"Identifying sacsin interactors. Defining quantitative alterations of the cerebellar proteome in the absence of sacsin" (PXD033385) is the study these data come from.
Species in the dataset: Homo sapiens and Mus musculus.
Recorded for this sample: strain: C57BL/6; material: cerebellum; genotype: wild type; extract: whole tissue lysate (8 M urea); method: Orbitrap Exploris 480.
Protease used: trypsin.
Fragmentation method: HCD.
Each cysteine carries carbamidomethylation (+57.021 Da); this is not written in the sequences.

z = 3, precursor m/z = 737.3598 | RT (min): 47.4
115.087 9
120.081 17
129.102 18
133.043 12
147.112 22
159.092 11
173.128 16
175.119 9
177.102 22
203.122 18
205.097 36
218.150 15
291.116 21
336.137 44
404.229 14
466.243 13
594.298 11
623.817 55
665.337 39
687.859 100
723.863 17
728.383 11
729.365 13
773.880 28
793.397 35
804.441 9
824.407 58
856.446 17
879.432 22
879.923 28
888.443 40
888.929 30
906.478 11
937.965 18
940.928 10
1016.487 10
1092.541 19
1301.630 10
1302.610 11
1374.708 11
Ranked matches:
1. GFMVQTGDPTGTGRGGSSIWAK: 90%
Modified residues: none | Chemical formula: C95H148N28O31S | Calculated monoisotopic mass: 2209.0586 Da | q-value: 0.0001 | From protein: Peptidyl-prolyl cis-trans isomerase-like 3 (Ppil3, Q9D6L8) | Protein positions: 48-69 | Measured neutral mass: 2209.058 Da | Stretches of unproven order: G1-F2, G7-D8, P9-I19
Explained peaks:
  147.11 y1
  218.15 y2
  404.23 y3
  1374.71 y14
  687.86 y14 2+
  773.88 y16 2+
  824.41 y17 2+
  888.44 y18 2+
  937.97 y19 2+
  205.10 b2
  336.14 b3
  129.10 y1-H2O
  879.43 y18-H2O 2+
  879.92 y18-NH3 2+
  177.10 a2
  120.08 Imm-F
  159.09 Imm-W